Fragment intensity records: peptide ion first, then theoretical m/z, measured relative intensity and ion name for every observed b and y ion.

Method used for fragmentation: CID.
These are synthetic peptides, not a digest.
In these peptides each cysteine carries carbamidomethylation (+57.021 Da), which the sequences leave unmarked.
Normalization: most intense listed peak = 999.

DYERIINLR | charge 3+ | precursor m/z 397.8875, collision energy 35
175.119 26 "y1"
201.627 8 "y3++"
258.169 33 "y4++"
279.098 125 "b2"
282.624 10 "b4++"
288.203 22 "y2"
314.711 5 "y5++"
339.166 35 "b5++"
392.761 48 "y6++"
395.708 1 "b6++"
402.246 90 "y3"
408.140 4 "b3"
452.730 6 "b7++"
457.283 999 "y7++"
509.272 1 "b8++"
515.330 53 "y4"
538.814 28 "y8++"
564.241 28 "b4"
628.414 7 "y5"
677.325 72 "b5"
790.409 3 "b6"
904.452 1 "b7"
1017.536 1 "b8"

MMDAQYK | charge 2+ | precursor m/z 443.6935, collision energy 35
147.113 7 "y1"
255.140 1 "y4++"
263.088 203 "b2"
310.176 31 "y2"
378.115 59 "b3"
378.173 59 "y6++"
438.235 3 "y3"
449.152 3 "b4"
509.272 76 "y4"
577.211 14 "b5"
624.299 999 "y5"
740.274 14 "b6"
755.339 398 "y6"

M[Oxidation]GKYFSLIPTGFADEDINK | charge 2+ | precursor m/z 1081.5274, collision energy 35
333.159 10 "b3"
374.240 20 "y3"
489.267 22 "y4"
496.222 20 "b4"
527.276 8 "b9++"
555.259 8 "y10++"
577.799 13 "b10++"
606.310 16 "b11++"
618.309 69 "y5"
643.291 55 "b5"
660.328 3 "y12++"
679.844 7 "b12++"
715.363 9 "b13++"
730.323 27 "b6"
733.336 23 "y6"
760.386 13 "y14++"
804.373 49 "y7"
837.398 14 "b15++"
843.407 74 "b7"
915.451 16 "y16++"
951.442 50 "y8"
951.453 50 "b17++"
956.491 484 "b8"
979.499 46 "y17++"
1008.010 166 "y18++"
1008.463 166 "y9"
1008.475 166 "b18++"
1053.544 106 "b9"
1109.511 24 "y10"
1154.591 18 "b10"
1206.564 999 "y11"
1211.613 8 "b11"
1319.648 156 "y12"
1358.681 20 "b12"
1429.718 12 "b13"
1432.732 47 "y13"
1519.764 80 "y14"
1544.745 46 "b14"
1666.832 52 "y15"
1673.788 19 "b15"
1788.815 34 "b16"
1829.896 38 "y16"
1901.899 19 "b17"
1957.991 2 "y17"

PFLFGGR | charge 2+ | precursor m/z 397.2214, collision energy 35
175.119 96 "y1"
232.140 7 "y2"
245.128 432 "b2"
275.161 10 "y5++"
289.162 134 "y3"
358.213 238 "b3"
436.230 412 "y4"
505.281 40 "b4"
549.314 999 "y5"
562.302 6 "b5"
619.324 30 "b6"
696.383 179 "y6"

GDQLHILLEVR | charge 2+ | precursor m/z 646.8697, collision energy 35
274.187 543 "y2"
276.132 2 "b5++"
301.114 147 "b3"
315.203 4 "y5++"
403.230 209 "y3"
414.198 73 "b4"
440.274 265 "y7++"
496.816 147 "y8++"
510.280 5 "b9++"
516.314 361 "y4"
551.257 588 "b5"
559.814 13 "b10++"
560.846 225 "y9++"
618.359 51 "y10++"
629.398 999 "y5"
664.341 449 "b6"
742.482 726 "y6"
777.425 279 "b7"
879.541 880 "y7"
890.509 204 "b8"
992.625 148 "y8"
1019.552 526 "b9"
1118.620 76 "b10"
1120.684 13 "y9"

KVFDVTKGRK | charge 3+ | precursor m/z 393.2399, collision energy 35
147.113 17 "y1"
180.621 5 "y3++"
228.171 11 "b2"
244.669 34 "y4++"
245.637 2 "b4++"
295.171 53 "b5++"
295.193 53 "y5++"
303.214 4 "y2"
344.727 999 "y6++"
345.695 58 "b6++"
360.235 115 "y3"
375.239 46 "b3"
402.240 16 "y7++"
409.742 4 "b7++"
438.253 1 "b8++"
475.775 614 "y8++"
488.330 63 "y4"
490.266 211 "b4"
525.309 919 "y9++"
589.334 42 "b5"
589.378 42 "y5"
688.446 1 "y6"
690.382 13 "b6"
803.473 7 "y7"
818.477 2 "b7"

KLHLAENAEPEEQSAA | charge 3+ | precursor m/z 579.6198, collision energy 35
242.186 3 "b2"
248.124 41 "y3"
282.187 4 "b5++"
346.708 21 "b6++"
376.183 18 "y4"
379.245 1 "b3"
403.730 6 "b7++"
439.248 46 "b8++"
492.329 6 "b4"
503.769 562 "b9++"
505.225 27 "y5"
552.296 15 "b10++"
563.366 12 "b5"
616.817 77 "b11++"
634.268 3 "y6"
681.338 145 "b12++"
692.409 8 "b6"
731.321 144 "y7"
745.368 511 "b13++"
748.337 4 "y14++"
788.884 999 "b14++"
804.879 25 "y15++"
806.452 5 "b7"
824.402 954 "b15++"
860.363 11 "y8"
877.489 8 "b8"
931.400 1 "y9"
1006.532 30 "b9"
1045.443 3 "y10"
1232.627 1 "b11"

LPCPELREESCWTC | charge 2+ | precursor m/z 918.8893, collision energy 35
280.096 133 "y2"
371.175 258 "b3"
466.175 162 "y3"
468.228 5 "b4"
498.253 21 "b8++"
562.774 17 "b9++"
597.270 141 "b5"
620.758 15 "y9++"
626.206 100 "y4"
685.279 14 "y10++"
686.305 100 "b11++"
710.354 99 "b6"
713.238 185 "y5"
733.806 187 "y11++"
779.345 335 "b12++"
813.821 499 "y12++"
829.869 459 "b13++"
842.281 35 "y6"
862.347 999 "y13++"
866.455 152 "b7"
971.323 42 "y7"
995.498 140 "b8"
1124.541 579 "b9"
1127.424 269 "y8"
1211.573 296 "b10"
1240.509 299 "y9"
1369.551 41 "y10"
1371.603 388 "b11"
1466.604 986 "y11"
1557.682 435 "b12"
1626.635 231 "y12"
1658.730 115 "b13"
1723.687 4 "y13"

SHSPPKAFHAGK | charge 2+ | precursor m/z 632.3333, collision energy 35
204.134 36 "y2"
225.098 259 "b2"
275.171 24 "y3"
312.130 203 "b3"
317.669 19 "b6++"
412.230 54 "y4"
428.245 20 "y8++"
476.772 113 "y9++"
495.251 18 "b9++"
520.288 186 "y10++"
530.770 49 "b10++"
559.281 107 "b11++"
559.299 107 "y5"
852.436 32 "b8"
855.484 24 "y8"
952.536 999 "y9"
989.495 60 "b9"
1039.568 324 "y10"
1060.532 87 "b10"

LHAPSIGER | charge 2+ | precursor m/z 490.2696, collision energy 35
175.119 15 "y1"
210.124 2 "b4++"
251.150 646 "b2"
304.162 42 "y2"
310.182 1 "b6++"
322.187 521 "b3"
329.680 2 "y6++"
361.183 18 "y3"
433.728 318 "y8++"
474.267 14 "y4"
506.272 2 "b5"
561.299 13 "y5"
619.356 13 "b6"
658.352 722 "y6"
676.378 3 "b7"
729.389 999 "y7"
805.420 19 "b8"
866.448 4 "y8"

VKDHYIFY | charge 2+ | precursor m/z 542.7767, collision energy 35
182.081 187 "y1"
228.171 16 "b2"
322.164 6 "b5++"
329.150 584 "y2"
343.198 22 "b3"
371.682 7 "y5++"
378.706 60 "b6++"
429.195 35 "y6++"
442.234 43 "y3"
452.240 999 "b7++"
480.257 126 "b4"
493.243 78 "y7++"
605.297 42 "y4"
643.320 94 "b5"
742.356 26 "y5"
756.404 744 "b6"
857.383 65 "y6"
903.472 342 "b7"
985.478 14 "y7"

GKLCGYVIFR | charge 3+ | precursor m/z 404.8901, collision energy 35
161.597 9 "y2++"
175.119 100 "y1"
186.124 104 "b2"
218.139 283 "y3++"
230.123 7 "b4++"
258.634 22 "b5++"
267.674 239 "y4++"
299.208 22 "b3"
322.187 375 "y2"
340.165 221 "b6++"
349.205 27 "y5++"
377.716 74 "y6++"
389.699 915 "b7++"
435.271 999 "y3"
446.241 368 "b8++"
457.731 30 "y7++"
459.238 70 "b4"
514.273 56 "y8++"
516.260 60 "b5"
534.340 271 "y4"
578.321 12 "y9++"
679.323 142 "b6"
697.403 18 "y5"
754.425 2 "y6"
778.392 141 "b7"